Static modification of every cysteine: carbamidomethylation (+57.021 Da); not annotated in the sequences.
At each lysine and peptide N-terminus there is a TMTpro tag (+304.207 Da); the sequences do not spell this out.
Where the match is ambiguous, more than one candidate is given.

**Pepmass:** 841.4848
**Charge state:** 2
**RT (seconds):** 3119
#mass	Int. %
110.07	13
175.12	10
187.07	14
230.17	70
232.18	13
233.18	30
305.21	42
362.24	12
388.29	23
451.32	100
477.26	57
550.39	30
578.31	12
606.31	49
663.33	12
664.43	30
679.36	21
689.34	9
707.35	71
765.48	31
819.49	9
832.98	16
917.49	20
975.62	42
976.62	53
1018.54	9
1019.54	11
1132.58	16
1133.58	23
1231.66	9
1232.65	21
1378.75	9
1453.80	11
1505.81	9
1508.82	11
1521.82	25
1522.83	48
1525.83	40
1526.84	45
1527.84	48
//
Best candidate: GDETPLTNVK
Certainty: almost certain
PTMs: only the fixed ones | Elemental formula: C61[13C]14H126N14[15N]4O24 | Monoisotopic mass: 1680.9543 Da | Precursor error: +0.4 ppm | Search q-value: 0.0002 | Species: Homo sapiens | Measured neutral mass: 1680.955 Da | Residues the ladder does not order: P5-L6
Peak identities: 305.21 is intact tag, 362.24 is b1, 451.32 is y1, 477.26 is b2, 550.39 is y2, 578.31 is a3, 606.31 is b3, 664.43 is y3, 679.36 is a4, 689.34 is b4-H2O, 707.35 is b4, 765.48 is y4, 917.49 is b6, 975.62 is y6, 1018.54 is b7, 1019.54 is b7 M+1, 1132.58 is b8, 1231.66 is b9

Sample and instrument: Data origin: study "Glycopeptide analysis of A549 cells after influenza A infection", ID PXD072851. Sample details: organism: Homo sapiens; influenza A virus; strain: A549; material: cells; fraction: F14. Digested with trypsin. Dissociation method: HCD.